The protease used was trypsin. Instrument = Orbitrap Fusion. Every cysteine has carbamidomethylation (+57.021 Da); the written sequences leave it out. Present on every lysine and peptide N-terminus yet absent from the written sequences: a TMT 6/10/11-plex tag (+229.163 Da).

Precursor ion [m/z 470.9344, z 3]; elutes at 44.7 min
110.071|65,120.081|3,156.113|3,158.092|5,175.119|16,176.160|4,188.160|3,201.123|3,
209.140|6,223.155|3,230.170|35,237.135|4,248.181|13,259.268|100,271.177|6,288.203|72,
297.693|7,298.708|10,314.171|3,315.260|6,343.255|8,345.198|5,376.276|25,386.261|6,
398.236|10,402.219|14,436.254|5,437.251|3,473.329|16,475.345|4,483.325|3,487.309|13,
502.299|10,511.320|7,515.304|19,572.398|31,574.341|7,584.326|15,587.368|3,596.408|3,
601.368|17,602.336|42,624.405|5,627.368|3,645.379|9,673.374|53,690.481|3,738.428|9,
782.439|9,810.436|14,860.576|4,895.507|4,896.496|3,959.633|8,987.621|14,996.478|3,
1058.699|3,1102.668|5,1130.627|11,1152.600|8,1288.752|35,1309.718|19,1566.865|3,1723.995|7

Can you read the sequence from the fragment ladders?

Precursor m/z 470.9344, charge 3+, neutral mass 1409.781 Da.

Stepping through the y ions from the C-terminus, beginning from water plus a proton (19.018):
y1 175.119: +156.101 = R
y2 288.203: +113.084 = L/I
y4 502.299: +214.096 = a gap (could be D + V, in either order)
y5 601.368: +99.069 = V
y6 738.428: +137.060 = H
y8 896.496: +158.068 = a gap (could be A + S, or G + T, in either order)
Last y -> MH+ (whole peptide): 514.29 = a gap (could be E + R, or V + W, after taking off the terminal +229.16, in either order)

The b series goes from the N-terminus, and its starting value is a proton (1.007):
b1 345.198: +344.191 = D with the terminal +229.16
b2 402.219: +57.021 = G
b3 515.304: +113.085 = L/I
b4 602.336: +87.032 = S
b5 673.374: +71.038 = A
b6 810.436: +137.062 = H

These singly charged ions give only part of the sequence: DGLSAHV<214.096>LR. L = Leu or Ile.

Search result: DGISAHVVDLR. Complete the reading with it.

VD accounts for the 214.096 gap (calc. 214.095).
The peptide's calculated mass is 1409.783 Da.

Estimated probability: 99%
Identified fragments:
mz,ion
110.07,H immonium
158.09,y1-NH3
175.12,y1
201.12,internal IS
209.14,internal HV-CO
230.17,whole tag
237.14,internal HV
271.18,y2-NH3
288.20,y2
314.17,internal VVD
345.20,b1
402.22,b2
487.31,a3
502.30,y4
515.30,b3
574.34,a4
584.33,b4-H2O
601.37,y5
602.34,b4
645.38,a5
673.37,b5
738.43,y6
782.44,a6
810.44,b6
896.50,y8